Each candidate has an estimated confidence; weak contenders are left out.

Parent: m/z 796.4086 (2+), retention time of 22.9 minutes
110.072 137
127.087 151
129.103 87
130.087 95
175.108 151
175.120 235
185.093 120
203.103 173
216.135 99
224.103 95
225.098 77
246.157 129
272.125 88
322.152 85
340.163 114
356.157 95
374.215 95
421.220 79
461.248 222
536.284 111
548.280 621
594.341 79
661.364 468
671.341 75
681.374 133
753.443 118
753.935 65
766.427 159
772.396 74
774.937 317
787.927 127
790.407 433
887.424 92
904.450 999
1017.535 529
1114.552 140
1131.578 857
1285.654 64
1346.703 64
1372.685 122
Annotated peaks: 175.120 [y1] | 246.157 [y2] | 374.215 [y3] | 461.248 [y4] | 548.280 [y5] | 661.364 [y6] | 790.407 [y7] | 904.450 [y8] | 1017.535 [y9] | 203.103 [b2] | 772.396 [y7-H2O] | 887.424 [y8-NH3] | 1285.654 [y11-NH3] | 1372.685 [y12-NH3] | 185.093 [b2-H2O] | 272.125 [b3-H2O] | 671.341 [b6-NH3] | 175.108 [a2]
Putative peptide: TTSK(carb)NLNELSSQAR, 90%
Modified residues: carbamylation on K4; Explained intensity: 59%; Backbone bonds with an ion: 10 of 13; Measured neutral mass: 1590.803 Da

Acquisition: Sample origin: Candidatus Nitrospira inopinata. Proteins were proteolysed with trypsin. MS instrument: Q Exactive HF | fragmentation: HCD.